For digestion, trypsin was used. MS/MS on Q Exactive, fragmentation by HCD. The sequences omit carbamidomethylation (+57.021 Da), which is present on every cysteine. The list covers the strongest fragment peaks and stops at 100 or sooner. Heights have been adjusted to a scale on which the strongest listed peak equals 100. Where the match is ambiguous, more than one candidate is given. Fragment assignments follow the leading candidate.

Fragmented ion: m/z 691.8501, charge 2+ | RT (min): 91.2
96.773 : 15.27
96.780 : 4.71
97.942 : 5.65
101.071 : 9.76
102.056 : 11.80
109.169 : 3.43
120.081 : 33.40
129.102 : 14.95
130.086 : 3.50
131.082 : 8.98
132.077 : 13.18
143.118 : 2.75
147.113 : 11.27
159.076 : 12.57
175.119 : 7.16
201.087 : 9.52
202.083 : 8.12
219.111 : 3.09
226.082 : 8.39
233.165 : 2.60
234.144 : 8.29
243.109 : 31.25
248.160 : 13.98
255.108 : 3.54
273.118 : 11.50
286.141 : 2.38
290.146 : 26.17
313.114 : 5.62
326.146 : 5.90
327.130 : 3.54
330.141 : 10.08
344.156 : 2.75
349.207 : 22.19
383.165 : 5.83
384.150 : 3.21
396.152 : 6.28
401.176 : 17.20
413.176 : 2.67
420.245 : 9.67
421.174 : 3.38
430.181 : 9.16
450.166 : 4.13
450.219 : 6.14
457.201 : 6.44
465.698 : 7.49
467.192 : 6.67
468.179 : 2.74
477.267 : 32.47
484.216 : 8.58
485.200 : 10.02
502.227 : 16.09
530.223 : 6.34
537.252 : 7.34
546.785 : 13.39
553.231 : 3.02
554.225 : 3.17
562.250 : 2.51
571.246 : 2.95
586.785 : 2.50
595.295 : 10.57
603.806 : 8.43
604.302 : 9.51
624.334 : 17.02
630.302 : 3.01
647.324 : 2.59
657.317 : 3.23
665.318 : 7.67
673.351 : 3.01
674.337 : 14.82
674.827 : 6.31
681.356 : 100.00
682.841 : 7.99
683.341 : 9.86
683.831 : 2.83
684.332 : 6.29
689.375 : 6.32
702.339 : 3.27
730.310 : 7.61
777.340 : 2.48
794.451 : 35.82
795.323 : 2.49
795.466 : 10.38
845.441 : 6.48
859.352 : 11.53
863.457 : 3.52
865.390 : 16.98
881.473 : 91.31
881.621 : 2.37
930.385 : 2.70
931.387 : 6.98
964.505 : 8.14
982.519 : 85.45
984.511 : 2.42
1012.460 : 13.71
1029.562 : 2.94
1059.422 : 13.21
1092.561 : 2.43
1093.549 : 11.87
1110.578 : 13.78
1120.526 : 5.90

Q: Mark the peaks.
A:
- 147.113: y1
- 248.160: y2
- 349.207: y3
- 420.245: y4
- 477.267: y5
- 624.334: y6
- 681.356: y7
- 881.473: y9
- 982.519: y10
- 1110.578: y11
- 159.076: b2
- 273.118: b3
- 401.176: b4
- 502.227: b5
- 702.339: b7
- 129.102: y1-H2O
- 130.086: y1-NH3
- 863.457: y9-H2O
- 964.505: y10-H2O
- 1092.561: y11-H2O
- 1093.549: y11-NH3
- 546.785: y11-H2O^2
- 603.806: y12-H2O^2
- 604.302: y12-NH3^2
- 647.324: y13-H2O^2
- 255.108: b3-H2O
- 383.165: b4-H2O
- 384.150: b4-NH3
- 484.216: b5-H2O
- 485.200: b5-NH3
- 571.246: b6-H2O
- 684.332: b7-H2O
- 131.082: a2
- 682.841: prec-H2O^2
- 683.341: prec-NH3^2
- 202.083: internal SN
- 243.109: internal NQ
- 326.146: internal NQT-H2O
- 330.141: internal SNQ
- 344.156: internal NQT
- 101.071: immonium Q
- 120.081: immonium F

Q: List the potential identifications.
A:
* ASNQTSLGFGATTK (confidence 0.99)

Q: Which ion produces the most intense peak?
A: That's y7 at m/z 681.356, in other words the last 7 residues (GFGATTK), charge 1+.